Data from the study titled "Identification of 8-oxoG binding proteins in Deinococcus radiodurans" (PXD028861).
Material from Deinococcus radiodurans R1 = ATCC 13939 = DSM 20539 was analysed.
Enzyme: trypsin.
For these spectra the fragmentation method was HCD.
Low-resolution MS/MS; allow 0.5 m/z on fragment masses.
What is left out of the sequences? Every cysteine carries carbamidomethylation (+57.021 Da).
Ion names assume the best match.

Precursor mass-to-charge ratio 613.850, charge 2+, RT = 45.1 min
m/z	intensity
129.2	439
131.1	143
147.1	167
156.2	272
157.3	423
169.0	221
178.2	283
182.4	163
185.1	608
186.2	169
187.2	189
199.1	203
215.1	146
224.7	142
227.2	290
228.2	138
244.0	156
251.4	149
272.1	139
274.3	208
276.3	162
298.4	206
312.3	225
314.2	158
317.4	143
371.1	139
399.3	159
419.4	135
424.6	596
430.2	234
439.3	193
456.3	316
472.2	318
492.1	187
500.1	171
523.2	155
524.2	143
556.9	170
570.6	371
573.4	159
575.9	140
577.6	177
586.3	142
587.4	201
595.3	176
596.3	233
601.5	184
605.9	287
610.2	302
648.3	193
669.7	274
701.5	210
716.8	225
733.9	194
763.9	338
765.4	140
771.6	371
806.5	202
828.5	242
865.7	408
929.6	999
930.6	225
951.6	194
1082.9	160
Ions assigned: y1 = 147.1, y5 = 601.5, y7 = 771.6, y8 = 828.5, y9 = 929.6, b2 = 185.1, b3 = 298.4, b4 = 399.3, b5 = 456.3, y1-H2O = 129.2, y2-H2O = 276.3, a2 = 157.3, y9 iso1 = 930.6
Candidate sequences:
  LAITGGIAHVM[+15.9949]K - 0.99
Modifications: oxidation on M11 | Theoretical neutral mass: 1225.6853 Da | Intensity explained: 30% | Protein match: NADH dehydrogenase II (DR_0950, Q9RVS2) | Taxon: Deinococcus radiodurans | Precursor neutral mass: 1225.685 Da